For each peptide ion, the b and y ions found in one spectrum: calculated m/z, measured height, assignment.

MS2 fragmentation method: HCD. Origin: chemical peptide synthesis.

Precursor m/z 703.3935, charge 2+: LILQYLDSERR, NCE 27
175.119[100%] y1
227.175[42%] b2
331.220[54%] y2
340.259[14%] b3
468.318[13%] b4
469.738[6%] y7++
533.767[8%] y8++
547.295[100%] y4
590.309[46%] y9++
631.381[13%] b5
646.852[8%] y10++
662.322[10%] y5
744.465[5%] b6
775.406[8%] y6
859.492[31%] b7
938.469[11%] y7
1066.528[7%] y8
1075.567[6%] b9
1179.612[7%] y9
1231.668[20%] b10

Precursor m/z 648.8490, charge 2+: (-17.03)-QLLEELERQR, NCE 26
175.119[55%] y1
303.178[20%] y2
338.207[39%] b3
351.206[64%] y5++
415.728[100%] y6++
459.279[66%] y3
467.250[29%] b4
480.249[8%] y7++
536.791[9%] y8++
596.293[41%] b5
709.377[19%] b6
959.490[5%] y7
994.520[11%] b8
1122.579[24%] b9

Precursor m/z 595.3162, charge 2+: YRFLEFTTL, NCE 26
132.102[26%] y1
233.150[92%] y2
320.172[5%] b2
334.197[10%] y3
355.187[2%] b5++
428.721[6%] b6++
467.240[2%] b3
479.245[14%] b7++
481.266[4%] y4
529.769[5%] b8++
580.324[14%] b4
610.308[2%] y5
709.367[51%] b5
856.435[65%] b6
957.483[100%] b7
1058.531[41%] b8

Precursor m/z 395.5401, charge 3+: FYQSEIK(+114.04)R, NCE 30
175.119[91%] y1
311.139[30%] b2
417.257[100%] y2
439.198[15%] b3
530.341[79%] y3
659.383[28%] y4
746.416[85%] y5
874.474[9%] y6

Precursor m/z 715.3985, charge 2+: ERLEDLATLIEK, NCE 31
147.113[51%] y1
276.155[64%] y2
286.151[5%] b2
378.698[1%] b6++
389.239[36%] y3
414.217[7%] b7++
464.740[23%] b8++
502.324[14%] y4
521.282[8%] b9++
528.278[7%] b4
577.824[3%] b10++
603.371[10%] y5
642.346[3%] b11++
643.305[40%] b5
650.877[34%] y11++
674.408[6%] y6
756.389[10%] b6
787.492[21%] y7
827.426[26%] b7
902.519[6%] y8
928.473[52%] b8
1031.562[3%] y9
1041.557[100%] b9
1144.646[8%] y10
1154.642[61%] b10
1283.684[41%] b11

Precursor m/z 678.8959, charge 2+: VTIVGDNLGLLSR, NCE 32
175.119[3%] y1
201.123[17%] b2
262.151[6%] y2
314.207[7%] b3
375.235[5%] y3
413.276[2%] b4
488.319[3%] y4
522.296[2%] y10++
545.341[17%] y5
658.425[6%] y6
772.468[21%] y7
887.495[13%] y8
944.516[100%] y9
1043.584[60%] y10
1156.668[17%] y11
1257.716[3%] y12

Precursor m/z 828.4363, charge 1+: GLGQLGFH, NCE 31
156.077[100%] y1
171.113[17%] b2
303.145[41%] y2
356.193[23%] b4
360.167[71%] y3
473.251[48%] y4
526.298[10%] b6
658.331[28%] y6
673.367[11%] b7
771.415[8%] y7

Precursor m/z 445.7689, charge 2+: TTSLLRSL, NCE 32
132.102[4%] y1
203.103[16%] b2
219.134[3%] y2
375.235[9%] y3
488.319[27%] y4
601.403[20%] y5
688.435[100%] y6
789.483[10%] y7

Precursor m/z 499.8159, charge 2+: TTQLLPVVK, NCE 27
147.113[12%] y1
203.103[51%] b2
246.181[9%] y2
278.197[3%] y5++
331.161[14%] b3
345.250[2%] y3
398.768[24%] y7++
442.302[84%] y4
444.245[12%] b4
449.292[18%] y8++
555.386[50%] y5
557.329[5%] b5
668.471[81%] y6
796.529[100%] y7
897.577[5%] y8

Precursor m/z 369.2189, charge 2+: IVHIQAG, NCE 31
147.076[37%] y2
213.160[2%] b2
275.135[2%] y3
296.184[15%] b5++
350.219[100%] b3
388.219[2%] y4
463.303[30%] b4
525.278[6%] y5
591.361[30%] b5
624.346[8%] y6
662.398[3%] b6